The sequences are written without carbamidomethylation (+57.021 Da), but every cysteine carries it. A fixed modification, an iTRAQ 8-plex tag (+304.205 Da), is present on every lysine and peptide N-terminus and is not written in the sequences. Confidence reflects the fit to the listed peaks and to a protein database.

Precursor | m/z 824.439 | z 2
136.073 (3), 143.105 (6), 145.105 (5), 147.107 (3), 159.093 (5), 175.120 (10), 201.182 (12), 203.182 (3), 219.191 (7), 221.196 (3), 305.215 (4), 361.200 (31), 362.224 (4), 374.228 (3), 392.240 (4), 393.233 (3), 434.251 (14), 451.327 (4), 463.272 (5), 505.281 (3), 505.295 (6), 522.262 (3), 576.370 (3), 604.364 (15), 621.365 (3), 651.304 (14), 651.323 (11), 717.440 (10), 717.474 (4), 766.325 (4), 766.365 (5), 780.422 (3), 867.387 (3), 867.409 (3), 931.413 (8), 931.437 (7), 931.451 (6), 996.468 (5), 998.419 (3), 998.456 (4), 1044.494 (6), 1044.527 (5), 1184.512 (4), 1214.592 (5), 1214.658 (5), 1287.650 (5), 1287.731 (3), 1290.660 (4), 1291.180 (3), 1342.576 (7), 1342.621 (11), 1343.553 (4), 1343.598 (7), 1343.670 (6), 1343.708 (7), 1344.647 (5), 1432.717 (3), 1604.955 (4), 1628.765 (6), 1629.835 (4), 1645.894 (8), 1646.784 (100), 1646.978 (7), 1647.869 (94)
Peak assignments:
- 159.093: immonium W
- 175.120: y1
- 305.215: whole tag
- 361.200: y2
- 434.251: b1
- 505.295: b2
- 576.370: a3
- 604.364: b3
- 717.440: b4
- 931.437: y7
- 1044.527: y8
- 1287.650: b9
- 1647.869: prec
Best hit: EAVLPETQDWR
ID confidence: 0.99
Modified residues: only the fixed ones; Theoretical neutral mass: 1646.8571 Da; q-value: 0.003; Cleavage: one end was not made by the enzyme; Residues the ladder does not order: P5-D9

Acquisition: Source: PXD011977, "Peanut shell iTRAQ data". Organism of origin: Arachis hypogaea. Protease: trypsin. Analysis was carried out on TripleTOF 5600.